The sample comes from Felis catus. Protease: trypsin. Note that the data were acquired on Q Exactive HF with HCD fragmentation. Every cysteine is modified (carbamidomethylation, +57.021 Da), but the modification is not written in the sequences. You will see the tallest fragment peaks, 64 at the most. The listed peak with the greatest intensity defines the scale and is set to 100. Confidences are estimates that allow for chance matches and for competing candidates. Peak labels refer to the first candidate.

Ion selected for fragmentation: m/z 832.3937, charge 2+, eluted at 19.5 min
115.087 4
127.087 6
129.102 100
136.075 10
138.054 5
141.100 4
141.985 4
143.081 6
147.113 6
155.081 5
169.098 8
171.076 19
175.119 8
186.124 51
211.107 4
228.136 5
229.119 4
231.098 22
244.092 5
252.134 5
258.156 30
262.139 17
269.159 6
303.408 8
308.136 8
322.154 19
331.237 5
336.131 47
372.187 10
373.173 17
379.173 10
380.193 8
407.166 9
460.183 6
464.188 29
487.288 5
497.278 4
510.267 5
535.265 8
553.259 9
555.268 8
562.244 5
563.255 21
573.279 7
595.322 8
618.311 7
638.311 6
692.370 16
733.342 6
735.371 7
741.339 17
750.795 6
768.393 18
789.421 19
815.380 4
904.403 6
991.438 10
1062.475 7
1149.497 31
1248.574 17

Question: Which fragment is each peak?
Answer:
y1-H2O 129.102
imm. Y 136.075
y1 147.113
b2-NH3 169.098
b2 186.124
y2 262.139
b3-H2O 269.159
y3-H2O 372.187
y3-NH3 373.173
b5-H2O 497.278
y4 553.259
y6 741.339
y7 904.403
y8 991.438
y9 1062.475
y10 1149.497
y11 1248.574

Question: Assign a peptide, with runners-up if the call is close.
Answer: GKTEVSASYSTYQDK
ID confidence: 99%

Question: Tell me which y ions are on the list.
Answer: y1, y2, y4, y6, y7, y8, y9, y10 and y11.